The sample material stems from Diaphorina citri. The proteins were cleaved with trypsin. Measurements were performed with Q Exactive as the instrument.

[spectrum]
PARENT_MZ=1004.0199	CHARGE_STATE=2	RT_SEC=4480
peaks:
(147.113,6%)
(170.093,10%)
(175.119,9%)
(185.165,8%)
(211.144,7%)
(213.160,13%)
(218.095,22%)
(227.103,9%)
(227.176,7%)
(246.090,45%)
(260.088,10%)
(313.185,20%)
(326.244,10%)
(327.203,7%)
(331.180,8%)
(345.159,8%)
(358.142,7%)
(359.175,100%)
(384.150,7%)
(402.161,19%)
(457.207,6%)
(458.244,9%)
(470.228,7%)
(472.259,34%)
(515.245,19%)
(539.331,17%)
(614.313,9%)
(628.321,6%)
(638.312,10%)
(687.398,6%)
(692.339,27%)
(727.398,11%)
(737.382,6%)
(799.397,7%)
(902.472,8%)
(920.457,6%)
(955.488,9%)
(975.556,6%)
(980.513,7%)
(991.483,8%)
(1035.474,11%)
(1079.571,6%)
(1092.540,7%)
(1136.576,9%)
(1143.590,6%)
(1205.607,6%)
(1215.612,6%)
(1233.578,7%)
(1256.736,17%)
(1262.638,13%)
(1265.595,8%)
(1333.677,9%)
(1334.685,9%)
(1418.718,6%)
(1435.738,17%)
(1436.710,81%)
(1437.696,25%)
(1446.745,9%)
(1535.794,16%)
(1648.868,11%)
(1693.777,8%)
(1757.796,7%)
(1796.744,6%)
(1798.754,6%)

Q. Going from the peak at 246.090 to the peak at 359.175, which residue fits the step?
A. Gap of 113.085 observed, consistent with residue mass 113.084 for leucine or isoleucine (L/I).

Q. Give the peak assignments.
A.
- y(1), 147.113
- y(6), 638.312
- y(7), 737.382
- y(10), 980.513
- y(11), 1079.571
- y(14), 1436.710
- y(16), 1648.868
- b(2), 246.090
- b(3), 359.175
- b(4), 472.259
- a(2), 218.095
- a(3), 331.180
- internal-IV-CO, 185.165
- internal-IV, 213.160
- internal-PE, 227.103
- internal-II, 227.176
- internal-IIV, 326.244
- internal-PEM, 358.142

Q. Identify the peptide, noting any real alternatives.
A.
  NMIIVPEMVGSVVGVYN(+0.98)GK (85%)

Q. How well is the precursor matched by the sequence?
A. The computed m/z is 1004.0181; the error is therefore +1.8 ppm.

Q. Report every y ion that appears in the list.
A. y1, y6, y7, y10, y11, y14 and y16.